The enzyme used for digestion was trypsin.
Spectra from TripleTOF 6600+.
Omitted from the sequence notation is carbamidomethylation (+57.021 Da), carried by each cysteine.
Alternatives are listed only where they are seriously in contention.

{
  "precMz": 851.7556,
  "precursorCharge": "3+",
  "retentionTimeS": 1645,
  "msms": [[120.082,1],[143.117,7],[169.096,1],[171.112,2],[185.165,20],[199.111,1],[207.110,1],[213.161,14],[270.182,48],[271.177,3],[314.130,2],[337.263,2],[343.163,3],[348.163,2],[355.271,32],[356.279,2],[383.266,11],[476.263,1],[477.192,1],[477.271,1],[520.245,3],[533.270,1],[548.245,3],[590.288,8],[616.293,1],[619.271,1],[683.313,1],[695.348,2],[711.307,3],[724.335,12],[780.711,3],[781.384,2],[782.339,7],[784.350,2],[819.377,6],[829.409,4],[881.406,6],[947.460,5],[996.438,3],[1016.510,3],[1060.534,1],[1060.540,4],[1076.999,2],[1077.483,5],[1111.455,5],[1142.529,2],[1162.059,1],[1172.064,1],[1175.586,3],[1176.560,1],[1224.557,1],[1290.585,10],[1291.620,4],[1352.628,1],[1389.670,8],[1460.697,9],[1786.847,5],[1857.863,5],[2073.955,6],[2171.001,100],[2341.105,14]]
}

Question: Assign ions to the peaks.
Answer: 533.270 (y5) | 590.288 (y6 +G) | 947.460 (y9 +KND) | 1060.540 (y10 +I) | 1175.586 (y11 +D) | 1290.585 (y12 +D) | 1389.670 (y13 +V) | 1460.697 (y14 +A) | 1786.847 (y16 +YY) | 1857.863 (y17 +A) | 2073.955 (y19 +TD) | 2171.001 (y20 +P) | 1142.529 (y21(2+) +I) | 2341.105 (y22 +G) | 213.161 (b2 +LV) | 270.182 (b3 +G) | 383.266 (b4 +I) | 1076.999 (y20-H2O(2+)) | 1077.483 (y20-NH3(2+)) | 1162.059 (y22-H2O(2+)) | 185.165 (a2) | 355.271 (a4) | 143.117 (internal GI-CO) | 171.112 (internal GI) | 199.111 (internal PT)

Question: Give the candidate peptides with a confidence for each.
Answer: LVGIPTDAYYAVDDIKNDGSAAER
How sure: almost certain

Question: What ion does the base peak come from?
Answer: m/z 2171.001 is assigned as y20, that is, the last 20 residues (PTDAYYAVDDIKNDGSAAER), charge 1+.